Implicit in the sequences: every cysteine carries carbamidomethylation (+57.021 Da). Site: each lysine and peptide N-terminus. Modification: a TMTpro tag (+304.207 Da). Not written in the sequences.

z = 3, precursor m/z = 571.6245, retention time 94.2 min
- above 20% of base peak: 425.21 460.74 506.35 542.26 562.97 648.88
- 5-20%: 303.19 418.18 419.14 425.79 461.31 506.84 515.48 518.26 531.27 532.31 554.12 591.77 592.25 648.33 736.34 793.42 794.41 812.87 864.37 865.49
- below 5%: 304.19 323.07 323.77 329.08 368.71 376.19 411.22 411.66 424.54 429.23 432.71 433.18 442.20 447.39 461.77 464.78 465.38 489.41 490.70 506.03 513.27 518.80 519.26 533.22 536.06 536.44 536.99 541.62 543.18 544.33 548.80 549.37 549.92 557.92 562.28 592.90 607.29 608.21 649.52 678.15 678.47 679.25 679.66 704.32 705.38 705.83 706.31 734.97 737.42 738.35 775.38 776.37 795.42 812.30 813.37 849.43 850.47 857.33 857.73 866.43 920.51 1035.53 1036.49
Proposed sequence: AACEIADFLDGRA
Posterior probability: 90%
Error: -0.4 ppm
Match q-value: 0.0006
Protein: Pyruvate kinase (KY5_5549c, A0A291QGB3)
Species: Streptomyces formicae
Neutral mass: 1711.852 Da
Cleavage: one end was not made by the enzyme
Fragment assignments: y3 (303.19) | y4 (418.18) | y4 iso1 (419.14) | b5^2 (425.21) | b2 (447.39) | b6^2 (460.74) | b7^2 (518.26) | y5 (531.27) | y5 iso1 (532.31) | b8^2 (592.25) | b9^2 (648.33) | y6 (678.47) | b4 (736.34) | b4 iso1 (737.42) | y7-H2O (775.38) | y7-H2O iso1 (776.37) | y7 (793.42) | b12^2 (812.30) | b5 (849.43) | b5 iso1 (850.47) | y8 (864.37) | b7 (1035.53) | b7 iso1 (1036.49)

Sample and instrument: Sample organism: Streptomyces formicae. The enzyme used for digestion was trypsin. The mass spectrometer used was Orbitrap Eclipse, with CID as the fragmentation method. MS2 resolution: low (0.5 m/z tolerance).